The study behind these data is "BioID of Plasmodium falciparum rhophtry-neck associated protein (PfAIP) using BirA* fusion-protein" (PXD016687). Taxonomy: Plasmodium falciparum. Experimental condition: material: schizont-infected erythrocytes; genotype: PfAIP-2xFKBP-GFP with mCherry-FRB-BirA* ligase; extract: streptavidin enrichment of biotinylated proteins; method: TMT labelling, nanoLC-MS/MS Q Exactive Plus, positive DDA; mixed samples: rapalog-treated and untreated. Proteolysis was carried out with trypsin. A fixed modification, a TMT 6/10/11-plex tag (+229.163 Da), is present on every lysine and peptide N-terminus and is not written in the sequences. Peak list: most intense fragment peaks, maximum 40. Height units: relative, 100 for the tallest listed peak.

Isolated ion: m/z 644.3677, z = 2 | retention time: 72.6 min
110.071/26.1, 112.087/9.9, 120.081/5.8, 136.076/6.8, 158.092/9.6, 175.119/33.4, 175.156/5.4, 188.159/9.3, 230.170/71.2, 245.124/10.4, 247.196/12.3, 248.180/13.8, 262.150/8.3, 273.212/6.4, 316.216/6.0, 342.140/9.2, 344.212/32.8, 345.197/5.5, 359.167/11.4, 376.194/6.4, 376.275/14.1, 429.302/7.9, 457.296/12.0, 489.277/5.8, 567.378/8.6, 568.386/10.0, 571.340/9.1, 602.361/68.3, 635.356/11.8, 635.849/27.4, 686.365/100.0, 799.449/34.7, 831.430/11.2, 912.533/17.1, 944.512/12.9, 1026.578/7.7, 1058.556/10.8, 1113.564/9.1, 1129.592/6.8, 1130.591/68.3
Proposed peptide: NLNDILNSR 75%; else NLNDIINSR 20%
Fragment annotation (best match): {"immonium R-NH3": 112.087, "y1-NH3+": 158.092, "y1+": 175.119, "intact tag": 230.170, "y2-NH3+": 245.124, "y2+": 262.150, "a1+": 316.216, "b1+": 344.212, "y3-NH3+": 359.167, "y3+": 376.194, "a2+": 429.302, "b2+": 457.296, "y4+": 489.277, "b3+": 571.340, "y5+": 602.361, "parent-H2O++": 635.356, "parent-NH3++": 635.849, "b4+": 686.365, "b5+": 799.449, "y7+": 831.430, "b6+": 912.533, "y8+": 944.512, "b7+": 1026.578}